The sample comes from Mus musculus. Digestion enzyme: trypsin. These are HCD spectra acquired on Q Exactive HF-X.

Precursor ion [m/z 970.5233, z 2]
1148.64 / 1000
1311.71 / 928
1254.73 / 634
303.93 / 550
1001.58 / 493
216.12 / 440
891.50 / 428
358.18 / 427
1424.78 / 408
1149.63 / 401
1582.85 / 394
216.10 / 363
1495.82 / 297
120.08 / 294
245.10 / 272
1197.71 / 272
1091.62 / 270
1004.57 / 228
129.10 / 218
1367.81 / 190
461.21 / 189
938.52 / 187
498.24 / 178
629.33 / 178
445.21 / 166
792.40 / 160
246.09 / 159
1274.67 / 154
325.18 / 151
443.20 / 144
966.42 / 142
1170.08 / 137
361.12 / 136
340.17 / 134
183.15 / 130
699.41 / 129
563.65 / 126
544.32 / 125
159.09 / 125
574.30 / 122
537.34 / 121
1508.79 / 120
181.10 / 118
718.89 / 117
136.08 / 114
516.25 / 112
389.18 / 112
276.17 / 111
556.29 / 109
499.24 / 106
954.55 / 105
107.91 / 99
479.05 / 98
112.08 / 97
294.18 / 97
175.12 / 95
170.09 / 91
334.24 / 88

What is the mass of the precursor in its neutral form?
Neutral mass: 1939.032 Da; formula: (m/z − 1.00728) × 2.

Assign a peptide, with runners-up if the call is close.
1. M(ox)PLSALYGSLSFLQQLR | 99%

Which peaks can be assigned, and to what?
y1 (175.12), y4 (544.32), y7 (891.50), y9 (1091.62), y10 (1148.64), y11 (1311.71), y12 (1424.78), y13 (1495.82), y14 (1582.85), b2 (245.10), b3 (358.18), b4 (445.21), b5 (516.25), b6 (629.33), b7 (792.40), b2-CH4SO (181.10), b3-CH4SO (294.18), b3-H2O (340.17), b5-H2O (498.24), p-CH4SO(2+) (938.52), imm(F) (120.08), imm(Y) (136.08)
Probably mixed in: ISEMLLGPVPPGFVFLPK (2+), giving b4 (461.21), y9 (1001.58), y11 (1197.71), y13 (1367.81)